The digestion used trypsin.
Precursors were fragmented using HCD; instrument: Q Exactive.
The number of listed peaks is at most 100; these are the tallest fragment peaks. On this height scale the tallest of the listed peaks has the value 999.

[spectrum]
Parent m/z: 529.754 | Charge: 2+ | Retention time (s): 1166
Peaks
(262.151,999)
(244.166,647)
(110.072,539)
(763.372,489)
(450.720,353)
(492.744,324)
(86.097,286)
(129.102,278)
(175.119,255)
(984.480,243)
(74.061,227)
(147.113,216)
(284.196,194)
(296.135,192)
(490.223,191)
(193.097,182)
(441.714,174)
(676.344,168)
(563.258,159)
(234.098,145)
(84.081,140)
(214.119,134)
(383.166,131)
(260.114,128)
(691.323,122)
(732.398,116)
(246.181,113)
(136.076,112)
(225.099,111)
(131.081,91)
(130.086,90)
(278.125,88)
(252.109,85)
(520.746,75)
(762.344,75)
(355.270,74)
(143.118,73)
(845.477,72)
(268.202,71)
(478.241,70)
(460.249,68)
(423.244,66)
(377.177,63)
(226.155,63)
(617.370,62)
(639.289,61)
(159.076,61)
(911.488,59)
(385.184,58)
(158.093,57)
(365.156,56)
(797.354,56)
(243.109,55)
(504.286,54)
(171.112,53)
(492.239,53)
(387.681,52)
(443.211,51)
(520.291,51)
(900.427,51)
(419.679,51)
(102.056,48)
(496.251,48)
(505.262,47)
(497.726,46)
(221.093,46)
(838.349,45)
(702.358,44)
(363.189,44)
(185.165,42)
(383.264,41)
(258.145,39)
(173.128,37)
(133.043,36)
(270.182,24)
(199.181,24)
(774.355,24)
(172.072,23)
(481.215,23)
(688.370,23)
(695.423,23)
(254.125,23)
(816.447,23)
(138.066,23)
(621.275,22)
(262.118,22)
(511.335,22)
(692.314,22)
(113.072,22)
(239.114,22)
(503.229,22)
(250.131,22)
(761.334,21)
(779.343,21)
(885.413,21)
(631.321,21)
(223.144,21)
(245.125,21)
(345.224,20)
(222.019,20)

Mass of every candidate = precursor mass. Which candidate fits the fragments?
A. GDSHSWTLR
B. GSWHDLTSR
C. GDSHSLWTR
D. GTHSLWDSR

D, i.e. GTHSLWDSR.

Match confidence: high, 99%
Labelled peaks:
* 74.061 = T immonium
* 86.097 = L/I immonium
* 110.072 = H immonium
* 131.081 = a2
* 158.093 = y1-NH3
* 159.076 = b2
* 175.119 = y1
* 225.099 = int. HS
* 239.114 = int. TH
* 245.125 = y2-NH3
* 262.151 = y2
* 278.125 = b3-H2O
* 296.135 = b3
* 365.156 = b4-H2O
* 377.177 = y3
* 383.166 = b4
* 441.714 = y7-H2O 2+
* 450.720 = y7 2+
* 478.241 = b5-H2O
* 492.239 = y8-H2O 2+
* 496.251 = b5
* 520.746 = precursor-H2O 2+
* 563.258 = y4
* 676.344 = y5
* 763.372 = y6
* 779.343 = b7-H2O
* 797.354 = b7
* 900.427 = y7